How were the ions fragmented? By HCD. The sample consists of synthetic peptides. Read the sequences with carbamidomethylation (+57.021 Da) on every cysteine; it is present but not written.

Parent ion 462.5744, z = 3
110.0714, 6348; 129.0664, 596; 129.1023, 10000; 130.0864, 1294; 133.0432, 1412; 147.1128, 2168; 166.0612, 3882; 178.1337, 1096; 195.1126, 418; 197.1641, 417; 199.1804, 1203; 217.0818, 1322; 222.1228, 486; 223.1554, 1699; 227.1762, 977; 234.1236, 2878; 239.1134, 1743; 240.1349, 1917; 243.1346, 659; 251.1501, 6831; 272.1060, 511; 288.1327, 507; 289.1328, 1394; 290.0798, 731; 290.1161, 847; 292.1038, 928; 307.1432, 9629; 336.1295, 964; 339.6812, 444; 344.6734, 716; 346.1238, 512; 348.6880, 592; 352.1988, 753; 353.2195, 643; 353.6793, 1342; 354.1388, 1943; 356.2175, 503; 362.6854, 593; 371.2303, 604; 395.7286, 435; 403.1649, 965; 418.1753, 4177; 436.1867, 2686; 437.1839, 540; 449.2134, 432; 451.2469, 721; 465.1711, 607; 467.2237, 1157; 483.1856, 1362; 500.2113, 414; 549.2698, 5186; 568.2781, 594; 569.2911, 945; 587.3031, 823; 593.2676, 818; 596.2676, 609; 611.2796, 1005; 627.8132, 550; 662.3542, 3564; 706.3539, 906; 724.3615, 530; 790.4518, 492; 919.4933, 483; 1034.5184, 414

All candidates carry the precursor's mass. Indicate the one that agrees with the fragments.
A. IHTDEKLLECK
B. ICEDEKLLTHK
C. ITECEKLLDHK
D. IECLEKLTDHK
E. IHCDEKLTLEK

A, sequence IHTDEKLLECK. Matched b and y ions per candidate: 15 for A, 2 for B, 1 for C, 3 for D and 3 for E.

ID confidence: very strong, 99%
Fragment ions:
147.1128 y1
307.1432 y2
436.1867 y3
549.2698 y4
662.3542 y5
790.4518 y6
395.7286 y6++
919.4933 y7
1034.5184 y8
251.1501 b2
352.1988 b3
467.2237 b4
596.2676 b5
724.3615 b6
362.6854 b6++
129.1023 y1-H2O
130.0864 y1-NH3
289.1328 y2-H2O
290.1161 y2-NH3
418.1753 y3-H2O
451.2469 y7-H2O++
627.8132 y10-H2O++
449.2134 b4-H2O
706.3539 b6-H2O
353.6793 b6-H2O++
223.1554 a2
199.1804 LL-CO internal
217.0818 TD internal
227.1762 LL internal
239.1134 HT internal
243.1346 LE internal
290.0798 EC internal
336.1295 HTD-H2O internal
346.1238 TDE internal
353.2195 EKL-H2O internal
354.1388 HTD internal
356.2175 LLE internal
371.2303 EKL internal
403.1649 LEC internal
483.1856 HTDE internal
110.0714 imm(H)
133.0432 imm(C(cam))